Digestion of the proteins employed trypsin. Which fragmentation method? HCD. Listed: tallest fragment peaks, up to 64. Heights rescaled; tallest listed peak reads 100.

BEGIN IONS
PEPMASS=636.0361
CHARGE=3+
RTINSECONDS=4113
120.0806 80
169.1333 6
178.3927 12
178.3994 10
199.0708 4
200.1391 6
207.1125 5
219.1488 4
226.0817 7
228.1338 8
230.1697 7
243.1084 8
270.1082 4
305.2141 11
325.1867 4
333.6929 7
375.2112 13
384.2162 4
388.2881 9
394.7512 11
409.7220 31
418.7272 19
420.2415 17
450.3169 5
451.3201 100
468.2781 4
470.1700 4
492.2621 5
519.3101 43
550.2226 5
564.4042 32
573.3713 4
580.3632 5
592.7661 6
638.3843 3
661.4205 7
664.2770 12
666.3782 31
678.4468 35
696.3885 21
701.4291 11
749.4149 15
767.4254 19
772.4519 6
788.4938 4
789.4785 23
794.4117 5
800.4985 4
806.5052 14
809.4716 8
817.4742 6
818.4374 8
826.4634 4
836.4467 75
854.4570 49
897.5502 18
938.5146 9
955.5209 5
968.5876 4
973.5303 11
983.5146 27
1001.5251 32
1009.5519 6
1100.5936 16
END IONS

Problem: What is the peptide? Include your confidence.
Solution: [TMTpro]-DVFTSFVQNIK[TMTpro]
Est. probability: 0.99

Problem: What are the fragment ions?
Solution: F immonium 120.08 | VQ-CO internal 200.14 | VQ internal 228.13 | QN internal 243.11 | intact tag 305.21 | b(1) 420.24 | y(1) 451.32 | b(2) 519.31 | y(2) 564.40 | a(3) 638.38 | y(3)-NH3 661.42 | b(3) 666.38 | y(3) 678.45 | b(4)-H2O 749.41 | b(4) 767.43 | y(4)-H2O 788.49 | y(4)-NH3 789.48 | y(4) 806.51 | a(5) 826.46 | b(5)-H2O 836.45 | b(5) 854.46 | a(6) 973.53 | b(6)-H2O 983.51 | b(6) 1001.53 | b(7) 1100.59

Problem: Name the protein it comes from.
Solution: Serine/threonine-protein kinase STE20 (STE20, Q03497), residues 300 to 310.

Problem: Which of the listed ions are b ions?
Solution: b1, b2, b3, b4, b5, b6 and b7.

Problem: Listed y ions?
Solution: y1, y2, y3 and y4.